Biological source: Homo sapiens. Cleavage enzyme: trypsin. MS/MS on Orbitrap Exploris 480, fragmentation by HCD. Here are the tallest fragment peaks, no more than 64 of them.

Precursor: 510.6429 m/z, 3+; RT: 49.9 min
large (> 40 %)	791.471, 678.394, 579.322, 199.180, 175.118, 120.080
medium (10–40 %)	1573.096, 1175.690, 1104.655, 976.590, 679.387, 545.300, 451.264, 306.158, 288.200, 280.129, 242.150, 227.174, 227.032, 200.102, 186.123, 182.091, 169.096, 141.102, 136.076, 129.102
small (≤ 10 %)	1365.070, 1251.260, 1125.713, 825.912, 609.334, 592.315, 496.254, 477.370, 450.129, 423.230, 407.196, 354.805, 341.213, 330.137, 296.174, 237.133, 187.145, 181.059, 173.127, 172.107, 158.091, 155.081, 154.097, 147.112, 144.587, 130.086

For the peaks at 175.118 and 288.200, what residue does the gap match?
The interval measures 113.082 and matches leucine or isoleucine (L/I), residue mass 113.084.

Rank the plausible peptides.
{"LLQAQK(+57.02)LVQYLR": 0.90}

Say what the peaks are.
136.08 is imm Y, 158.09 is y1-NH3, 172.11 is internal QA-CO, 175.12 is y1, 199.18 is a2, 200.10 is internal QA, 227.17 is b2, 242.15 is internal LQ, 288.20 is y2, 451.26 is y3, 579.32 is y4, 678.39 is y5, 791.47 is y6, 976.59 is y7, 1104.66 is y8, 1175.69 is y9

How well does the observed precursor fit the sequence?
Theoretical m/z 510.6436; mass error -1.4 ppm.